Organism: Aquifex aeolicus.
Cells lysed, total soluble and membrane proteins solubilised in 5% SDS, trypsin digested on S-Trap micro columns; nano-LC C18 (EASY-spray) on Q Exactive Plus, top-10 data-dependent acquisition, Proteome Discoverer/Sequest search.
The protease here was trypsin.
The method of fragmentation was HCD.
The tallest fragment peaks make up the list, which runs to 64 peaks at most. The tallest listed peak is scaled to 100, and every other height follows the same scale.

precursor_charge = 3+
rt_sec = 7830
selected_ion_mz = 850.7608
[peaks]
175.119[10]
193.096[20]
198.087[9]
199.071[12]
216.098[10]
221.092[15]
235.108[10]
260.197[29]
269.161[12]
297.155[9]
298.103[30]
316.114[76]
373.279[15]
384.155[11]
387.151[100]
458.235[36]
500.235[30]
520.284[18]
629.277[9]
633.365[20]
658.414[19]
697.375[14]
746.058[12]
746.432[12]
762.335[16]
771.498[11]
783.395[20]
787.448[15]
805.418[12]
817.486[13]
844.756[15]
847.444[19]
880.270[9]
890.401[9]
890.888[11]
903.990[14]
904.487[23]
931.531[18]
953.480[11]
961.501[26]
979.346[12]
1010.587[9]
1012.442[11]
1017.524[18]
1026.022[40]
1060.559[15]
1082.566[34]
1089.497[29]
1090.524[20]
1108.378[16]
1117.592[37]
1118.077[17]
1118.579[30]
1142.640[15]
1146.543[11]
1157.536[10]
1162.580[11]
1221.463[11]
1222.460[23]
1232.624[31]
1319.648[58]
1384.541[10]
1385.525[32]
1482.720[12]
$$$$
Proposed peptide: (fo)-ASEALEDLKGDNHDQQLGIDIIK - 80%
Measured neutral mass: 2549.261 Da
Interpreted peaks:
* 260.197 = y2
* 298.103 = b3-H2O
* 316.114 = b3
* 373.279 = y3
* 387.151 = b4
* 500.235 = b5
* 629.277 = b6
* 658.414 = y6
* 697.375 = y12^2
* 762.335 = b14^2
* 771.498 = y7
* 783.395 = y14^2
* 844.756 = precursor-H2O^3
* 847.444 = y15^2
* 903.990 = y16^2
* 904.487 = y16^2+i
* 961.501 = y17^2
* 1010.587 = y9-NH3
* 1026.022 = y18^2
* 1082.566 = y19^2
* 1089.497 = b20^2
* 1118.077 = y20^2
* 1118.579 = y20^2+i
* 1142.640 = y10
* 1157.536 = b11